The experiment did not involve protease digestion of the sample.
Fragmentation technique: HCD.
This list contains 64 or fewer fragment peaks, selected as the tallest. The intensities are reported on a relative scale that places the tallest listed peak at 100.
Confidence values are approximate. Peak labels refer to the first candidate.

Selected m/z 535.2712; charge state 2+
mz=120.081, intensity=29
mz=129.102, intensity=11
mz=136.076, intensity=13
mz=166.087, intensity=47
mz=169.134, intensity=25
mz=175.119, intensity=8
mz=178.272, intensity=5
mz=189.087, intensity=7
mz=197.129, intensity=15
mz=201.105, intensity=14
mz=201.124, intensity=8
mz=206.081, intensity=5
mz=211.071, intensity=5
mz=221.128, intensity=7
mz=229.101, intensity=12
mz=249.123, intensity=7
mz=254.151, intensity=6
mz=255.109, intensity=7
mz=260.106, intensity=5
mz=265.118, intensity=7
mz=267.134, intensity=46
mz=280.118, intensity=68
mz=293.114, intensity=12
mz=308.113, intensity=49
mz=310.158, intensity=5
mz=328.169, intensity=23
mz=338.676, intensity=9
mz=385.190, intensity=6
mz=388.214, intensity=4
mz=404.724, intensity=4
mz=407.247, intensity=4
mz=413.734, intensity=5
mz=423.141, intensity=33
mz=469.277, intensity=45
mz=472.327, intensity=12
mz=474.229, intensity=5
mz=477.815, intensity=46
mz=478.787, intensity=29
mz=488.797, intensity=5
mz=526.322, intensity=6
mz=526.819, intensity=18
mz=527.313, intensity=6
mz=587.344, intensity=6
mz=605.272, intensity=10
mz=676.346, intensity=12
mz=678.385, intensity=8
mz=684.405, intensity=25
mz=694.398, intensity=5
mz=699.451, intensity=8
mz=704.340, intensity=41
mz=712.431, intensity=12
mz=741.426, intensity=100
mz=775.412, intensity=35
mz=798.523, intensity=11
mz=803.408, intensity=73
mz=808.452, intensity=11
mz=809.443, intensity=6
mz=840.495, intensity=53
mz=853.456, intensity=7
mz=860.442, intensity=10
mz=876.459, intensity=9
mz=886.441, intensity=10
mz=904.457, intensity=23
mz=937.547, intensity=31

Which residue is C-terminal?
Phenylalanine, written F.

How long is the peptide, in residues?
It contains 9 residues.

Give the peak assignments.
166.087  y1 +F
267.134  y2 +T
853.456  y7
474.229  b4
605.272  b5 +M
704.340  b6 +V
803.408  b7 +V
904.457  b8 +T
249.123  y2-H2O
886.441  b8-H2O
189.087  a2
676.346  a6
775.412  a7
876.459  a8
120.081  immonium F

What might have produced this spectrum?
{"SETRMVVTF": "99%"}
Apparently also in the isolation window: MPVGPDAILR/2 at m/z 534.80, with y1 175.119, b2 229.101, b3 328.169, b4 385.190, y4 472.327, y6 684.405, y7 741.426, y8 840.495, y9 937.547